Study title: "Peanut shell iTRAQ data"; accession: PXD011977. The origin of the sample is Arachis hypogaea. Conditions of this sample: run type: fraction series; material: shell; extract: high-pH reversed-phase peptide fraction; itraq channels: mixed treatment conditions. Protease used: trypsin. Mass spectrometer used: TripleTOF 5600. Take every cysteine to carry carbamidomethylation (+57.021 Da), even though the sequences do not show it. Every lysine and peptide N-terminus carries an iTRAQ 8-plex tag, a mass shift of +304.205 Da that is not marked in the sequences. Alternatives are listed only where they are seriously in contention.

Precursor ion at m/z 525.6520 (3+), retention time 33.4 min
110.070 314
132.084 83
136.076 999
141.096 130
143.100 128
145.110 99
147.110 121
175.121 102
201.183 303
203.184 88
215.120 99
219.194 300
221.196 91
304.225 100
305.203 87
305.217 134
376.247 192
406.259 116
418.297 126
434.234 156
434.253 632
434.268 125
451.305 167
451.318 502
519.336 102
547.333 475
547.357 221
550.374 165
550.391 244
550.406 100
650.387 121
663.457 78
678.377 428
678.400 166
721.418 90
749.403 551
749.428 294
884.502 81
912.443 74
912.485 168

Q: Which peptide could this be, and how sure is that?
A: ELMAYLVK
Confidence: confident, 99%
Next best: none

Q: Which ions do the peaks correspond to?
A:
136.076  Imm-Y
406.259  a(1)
434.253  b(1)
451.318  y(1)
519.336  a(2)
547.333  b(2)
550.391  y(2)
650.387  a(3)
663.457  y(3)
678.377  b(3)
721.418  a(4)
749.428  b(4)
912.485  b(5)

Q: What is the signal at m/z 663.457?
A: m/z 663.457, ion y(3), the last 3 residues (LVK), charge 1+.

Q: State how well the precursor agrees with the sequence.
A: The m/z calculates to 525.6527, so the error is -1.4 ppm.

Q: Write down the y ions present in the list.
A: y1, y2 and y3.